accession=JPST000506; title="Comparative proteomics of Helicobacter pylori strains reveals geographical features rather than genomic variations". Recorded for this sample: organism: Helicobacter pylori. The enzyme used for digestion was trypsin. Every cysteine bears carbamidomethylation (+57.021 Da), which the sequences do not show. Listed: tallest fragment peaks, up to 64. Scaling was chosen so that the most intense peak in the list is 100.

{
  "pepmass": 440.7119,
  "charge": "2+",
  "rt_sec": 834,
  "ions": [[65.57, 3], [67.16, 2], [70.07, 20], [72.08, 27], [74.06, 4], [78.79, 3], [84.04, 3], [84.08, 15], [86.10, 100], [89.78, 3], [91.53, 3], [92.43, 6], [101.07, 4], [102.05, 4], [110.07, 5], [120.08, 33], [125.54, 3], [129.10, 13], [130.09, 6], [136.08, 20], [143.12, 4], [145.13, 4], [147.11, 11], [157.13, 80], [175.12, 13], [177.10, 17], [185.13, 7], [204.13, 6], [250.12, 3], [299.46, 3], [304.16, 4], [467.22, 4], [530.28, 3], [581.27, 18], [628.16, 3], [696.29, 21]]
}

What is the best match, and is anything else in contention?
ALDNYER [0.98]

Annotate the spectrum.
{"86.10": "immonium L/I", "157.13": "a_2+", "136.08": "immonium Y", "581.27": "y_4+", "175.12": "y_1+", "185.13": "b_2+", "304.16": "y_2+", "467.22": "y_3+", "102.05": "immonium E", "84.04": "immonium E-H2O"}

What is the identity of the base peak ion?
The peak at m/z 86.10 belongs to immonium L/I, i.e. the immonium ion of leucine or isoleucine.